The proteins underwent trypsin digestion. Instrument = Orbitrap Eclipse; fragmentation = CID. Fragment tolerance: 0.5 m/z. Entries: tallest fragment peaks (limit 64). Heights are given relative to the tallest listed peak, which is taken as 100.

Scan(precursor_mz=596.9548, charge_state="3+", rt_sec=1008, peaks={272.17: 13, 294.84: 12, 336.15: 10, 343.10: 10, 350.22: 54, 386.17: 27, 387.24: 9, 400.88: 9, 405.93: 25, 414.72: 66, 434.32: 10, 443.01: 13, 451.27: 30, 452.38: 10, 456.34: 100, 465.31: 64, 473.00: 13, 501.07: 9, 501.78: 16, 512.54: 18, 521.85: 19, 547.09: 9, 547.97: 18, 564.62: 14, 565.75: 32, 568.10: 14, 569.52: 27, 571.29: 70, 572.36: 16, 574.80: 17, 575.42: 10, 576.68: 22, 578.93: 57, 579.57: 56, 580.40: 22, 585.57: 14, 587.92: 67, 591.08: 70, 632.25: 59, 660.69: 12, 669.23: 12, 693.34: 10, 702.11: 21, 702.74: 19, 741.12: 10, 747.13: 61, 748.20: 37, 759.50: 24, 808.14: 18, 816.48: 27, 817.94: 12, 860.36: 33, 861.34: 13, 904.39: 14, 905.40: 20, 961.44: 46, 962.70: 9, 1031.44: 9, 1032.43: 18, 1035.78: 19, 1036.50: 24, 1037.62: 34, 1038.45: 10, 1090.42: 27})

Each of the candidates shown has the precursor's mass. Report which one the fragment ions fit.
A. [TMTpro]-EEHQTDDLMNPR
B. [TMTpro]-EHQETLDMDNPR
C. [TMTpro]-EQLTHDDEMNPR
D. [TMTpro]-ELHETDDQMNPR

B
b and y ion matches: 12 for A, 18 for B, 7 for C and 9 for D.

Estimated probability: 99%
Fragment ions: {"591.08": "p-H2O+++", "571.29": "b2", "414.72": "b4++", "465.31": "b5++", "632.25": "y5", "579.57": "b7++", "350.22": "b3++", "961.44": "y8", "860.36": "y7", "386.17": "y3", "1090.42": "y9", "759.50": "b10++", "521.85": "b6++", "808.14": "b11++", "572.36": "b2 13C", "861.34": "y7 13C", "272.17": "y2", "693.34": "b9-H2O++", "434.32": "b1", "387.24": "y3 13C", "501.07": "y4"}